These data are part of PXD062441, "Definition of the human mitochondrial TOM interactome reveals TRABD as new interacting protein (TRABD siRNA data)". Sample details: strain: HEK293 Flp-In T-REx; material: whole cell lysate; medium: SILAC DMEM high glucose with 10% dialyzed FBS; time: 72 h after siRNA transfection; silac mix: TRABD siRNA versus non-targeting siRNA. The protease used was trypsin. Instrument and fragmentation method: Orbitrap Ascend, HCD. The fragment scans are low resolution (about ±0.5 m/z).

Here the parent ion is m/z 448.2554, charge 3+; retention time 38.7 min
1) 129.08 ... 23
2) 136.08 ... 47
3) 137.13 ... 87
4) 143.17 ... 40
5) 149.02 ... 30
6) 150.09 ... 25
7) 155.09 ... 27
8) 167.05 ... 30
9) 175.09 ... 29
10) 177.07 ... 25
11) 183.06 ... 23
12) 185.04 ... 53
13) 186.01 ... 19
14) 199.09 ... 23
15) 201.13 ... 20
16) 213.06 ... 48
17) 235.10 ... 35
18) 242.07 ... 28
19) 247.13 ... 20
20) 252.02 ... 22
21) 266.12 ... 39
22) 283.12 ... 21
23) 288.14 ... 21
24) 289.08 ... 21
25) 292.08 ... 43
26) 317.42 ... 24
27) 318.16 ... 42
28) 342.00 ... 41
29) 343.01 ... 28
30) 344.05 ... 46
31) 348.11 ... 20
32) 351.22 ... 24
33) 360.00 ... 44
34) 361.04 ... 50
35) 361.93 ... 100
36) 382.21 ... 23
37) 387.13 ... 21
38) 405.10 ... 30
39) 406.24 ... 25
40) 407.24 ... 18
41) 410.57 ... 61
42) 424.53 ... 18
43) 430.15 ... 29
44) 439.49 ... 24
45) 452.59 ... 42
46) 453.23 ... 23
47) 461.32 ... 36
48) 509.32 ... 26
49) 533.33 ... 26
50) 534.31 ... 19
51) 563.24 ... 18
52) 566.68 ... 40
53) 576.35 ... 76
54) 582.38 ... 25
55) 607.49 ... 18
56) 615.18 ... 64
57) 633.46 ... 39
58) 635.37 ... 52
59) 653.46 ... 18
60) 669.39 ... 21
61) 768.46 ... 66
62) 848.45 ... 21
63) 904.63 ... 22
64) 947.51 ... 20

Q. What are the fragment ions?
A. y1 (155.09); y2 (283.12); y3 (382.21); y4 (453.23); y5 (582.38); y6 (653.46); y7 (768.46); y8 (904.63); y8++ (452.59); y9++ (509.32); y10++ (566.68); y11++ (615.18); y11+++ (410.57); b5++ (288.14); y1-H2O (137.13); a2 (183.06)

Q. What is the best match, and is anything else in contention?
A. LPDLK(+8)DAEAVQK(+8), probability 99%

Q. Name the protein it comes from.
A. Mitochondrial import receptor subunit TOM20 homolog (TOMM20, Q15388), residues 57 to 68.

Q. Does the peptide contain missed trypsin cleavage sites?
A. Zero.

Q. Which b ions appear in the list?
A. b5.